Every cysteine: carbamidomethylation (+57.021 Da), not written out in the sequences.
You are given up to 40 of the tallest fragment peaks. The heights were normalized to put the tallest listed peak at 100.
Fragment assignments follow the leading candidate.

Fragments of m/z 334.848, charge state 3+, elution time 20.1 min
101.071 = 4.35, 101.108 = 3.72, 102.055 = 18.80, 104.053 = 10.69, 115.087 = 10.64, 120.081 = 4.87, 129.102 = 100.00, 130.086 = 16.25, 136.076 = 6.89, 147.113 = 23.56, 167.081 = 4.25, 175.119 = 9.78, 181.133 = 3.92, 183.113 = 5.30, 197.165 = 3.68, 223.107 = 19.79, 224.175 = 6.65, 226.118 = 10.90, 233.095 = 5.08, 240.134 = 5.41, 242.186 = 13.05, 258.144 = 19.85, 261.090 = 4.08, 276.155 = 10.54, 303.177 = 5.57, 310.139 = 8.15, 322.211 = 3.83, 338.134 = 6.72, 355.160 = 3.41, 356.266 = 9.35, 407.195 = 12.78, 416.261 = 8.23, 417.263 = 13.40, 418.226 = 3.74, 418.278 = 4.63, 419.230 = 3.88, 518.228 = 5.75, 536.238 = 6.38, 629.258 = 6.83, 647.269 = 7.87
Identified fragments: 147.113 -> y1, 276.155 -> y2, 407.195 -> y3, 536.238 -> y4, 242.186 -> b2, 129.102 -> y1-H2O, 130.086 -> y1-NH3, 258.144 -> y2-H2O, 518.228 -> y4-H2O, 647.269 -> y5-NH3, 224.175 -> b2-H2O, 322.211 -> b3-NH3, 101.108 -> a1, 355.160 -> int(PQE), 101.071 -> Q immonium, 102.055 -> E immonium, 104.053 -> M immonium
Peptide call: KLPQEMEK (secure)
Molecular formula: C43H75N11O14S
Share of listed intensity explained: 62%
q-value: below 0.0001

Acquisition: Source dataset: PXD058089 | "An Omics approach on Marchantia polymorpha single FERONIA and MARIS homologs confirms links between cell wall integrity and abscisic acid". Organism(s): Marchantia polymorpha. The sample: run type: fraction series; material: thallus with rhizoids; pooled conditions: Tak-1, Tak-2, Mpfer-1, Mpmri-1; extract: strong cation exchange fractionation; fraction: SCX fraction 8. The protein sample was treated with trypsin for digestion. Recorded with HCD fragmentation (instrument: Q Exactive Plus).